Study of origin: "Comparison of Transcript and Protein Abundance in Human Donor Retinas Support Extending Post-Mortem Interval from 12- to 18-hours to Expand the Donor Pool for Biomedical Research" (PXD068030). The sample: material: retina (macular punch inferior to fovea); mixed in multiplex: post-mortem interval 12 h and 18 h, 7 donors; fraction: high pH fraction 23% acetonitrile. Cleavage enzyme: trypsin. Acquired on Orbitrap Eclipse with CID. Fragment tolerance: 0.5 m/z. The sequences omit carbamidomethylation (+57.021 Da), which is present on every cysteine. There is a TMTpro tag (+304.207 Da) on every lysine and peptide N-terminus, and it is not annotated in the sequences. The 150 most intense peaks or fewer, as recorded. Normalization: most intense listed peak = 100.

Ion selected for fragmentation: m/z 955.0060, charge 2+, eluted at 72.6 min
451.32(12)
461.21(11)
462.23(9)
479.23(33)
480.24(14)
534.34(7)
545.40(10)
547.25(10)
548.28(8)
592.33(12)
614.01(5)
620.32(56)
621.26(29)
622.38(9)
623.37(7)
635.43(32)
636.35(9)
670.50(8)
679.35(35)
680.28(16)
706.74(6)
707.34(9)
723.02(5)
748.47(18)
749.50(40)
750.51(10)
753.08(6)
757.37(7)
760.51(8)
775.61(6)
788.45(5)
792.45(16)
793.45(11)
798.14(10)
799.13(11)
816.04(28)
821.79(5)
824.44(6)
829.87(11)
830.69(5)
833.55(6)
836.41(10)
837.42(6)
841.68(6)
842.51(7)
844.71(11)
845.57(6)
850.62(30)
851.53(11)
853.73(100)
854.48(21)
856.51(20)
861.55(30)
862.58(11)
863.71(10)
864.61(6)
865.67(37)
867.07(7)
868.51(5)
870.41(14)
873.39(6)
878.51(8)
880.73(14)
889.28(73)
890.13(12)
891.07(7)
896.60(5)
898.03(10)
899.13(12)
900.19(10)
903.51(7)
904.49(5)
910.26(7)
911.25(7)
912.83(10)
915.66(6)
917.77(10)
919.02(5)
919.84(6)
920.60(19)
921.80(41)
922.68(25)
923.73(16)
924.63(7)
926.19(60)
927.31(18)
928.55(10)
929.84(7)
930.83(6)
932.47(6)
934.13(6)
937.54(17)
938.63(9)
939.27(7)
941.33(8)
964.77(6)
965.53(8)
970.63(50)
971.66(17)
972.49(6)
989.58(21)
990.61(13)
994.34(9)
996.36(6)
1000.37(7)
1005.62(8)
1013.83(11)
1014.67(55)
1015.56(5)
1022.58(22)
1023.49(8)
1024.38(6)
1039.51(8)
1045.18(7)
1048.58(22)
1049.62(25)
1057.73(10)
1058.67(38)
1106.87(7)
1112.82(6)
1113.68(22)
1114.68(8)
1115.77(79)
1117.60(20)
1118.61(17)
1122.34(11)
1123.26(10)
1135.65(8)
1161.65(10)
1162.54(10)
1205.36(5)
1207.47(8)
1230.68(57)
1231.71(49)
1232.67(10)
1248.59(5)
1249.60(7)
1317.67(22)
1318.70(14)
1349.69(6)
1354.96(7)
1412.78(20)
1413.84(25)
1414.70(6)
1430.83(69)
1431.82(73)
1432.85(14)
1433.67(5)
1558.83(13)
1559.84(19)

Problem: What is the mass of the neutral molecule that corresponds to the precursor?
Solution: 1907.997 Da, obtained as 2 × (m/z − 1.00728).

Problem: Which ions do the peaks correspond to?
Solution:
mz,ion
461.21,y4-H2O
479.23,y4
480.24,y4 13C
534.34,b2
592.33,y5
679.35,y6
680.28,y6 13C
748.47,b4
792.45,y7
833.55,a5
861.55,b5
862.58,b5 13C
903.51,y8-NH3
920.60,y8
989.58,b6
990.61,b6 13C
1048.58,y9
1117.60,b7
1118.61,b7 13C
1161.65,y10
1230.68,b8
1231.71,b8 13C
1317.67,b9
1318.70,b9 13C
1412.78,b10-H2O
1413.84,b10-NH3
1414.70,b10-NH3 13C
1430.83,b10
1431.82,b10 13C
1558.83,b11

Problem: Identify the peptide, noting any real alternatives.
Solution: QTDVLQQLSIQM(+15.99)AN (prob. 0.99)

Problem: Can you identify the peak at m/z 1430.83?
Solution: The m/z 1430.83 peak is b10, meaning the first 10 residues (QTDVLQQLSI), charge 1+.